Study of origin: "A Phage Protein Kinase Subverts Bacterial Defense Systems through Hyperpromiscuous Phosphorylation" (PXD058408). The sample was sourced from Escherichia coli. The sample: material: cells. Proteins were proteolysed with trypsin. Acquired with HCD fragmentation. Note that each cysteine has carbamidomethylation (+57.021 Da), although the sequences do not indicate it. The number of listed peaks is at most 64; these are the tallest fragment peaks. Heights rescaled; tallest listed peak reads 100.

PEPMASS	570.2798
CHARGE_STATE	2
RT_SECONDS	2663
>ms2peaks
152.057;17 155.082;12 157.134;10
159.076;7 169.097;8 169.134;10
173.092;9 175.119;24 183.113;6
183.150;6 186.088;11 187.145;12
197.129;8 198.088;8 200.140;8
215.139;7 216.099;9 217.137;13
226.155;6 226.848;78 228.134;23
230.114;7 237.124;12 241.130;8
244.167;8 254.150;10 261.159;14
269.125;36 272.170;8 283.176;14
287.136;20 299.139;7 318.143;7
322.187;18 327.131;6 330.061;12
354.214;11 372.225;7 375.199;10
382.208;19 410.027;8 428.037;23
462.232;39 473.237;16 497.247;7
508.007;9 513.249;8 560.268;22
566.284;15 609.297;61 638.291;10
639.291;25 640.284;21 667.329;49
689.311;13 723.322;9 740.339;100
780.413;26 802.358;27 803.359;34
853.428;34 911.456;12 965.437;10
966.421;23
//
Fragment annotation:
261.159	y2
375.199	y3
462.232	y4
609.297	y5
740.339	y6
853.428	y7
186.088	b3
287.136	b4
723.322	y6-NH3
497.247	y9-H2O(2+)
269.125	b4-H2O
382.208	b5-H2O
513.249	b6-H2O
198.088	GGT-H2O internal
216.099	GGT internal
What it could be:
* AGGTIMFSNNK [very high, 99%]
Molecular formula: C48H78N14O16S
Calculated monoisotopic mass: 1138.5441 Da
Matched intensity: 34%
Cleavages seen: 7 of 10
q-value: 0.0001
Protein match: Ribosomal RNA large subunit methyltransferase K/L (rlmL, Q8XDB2)
Organism: Escherichia coli
Observed mass: 1138.545 Da
Order not shown by the fragments: A1-G3, N10-K11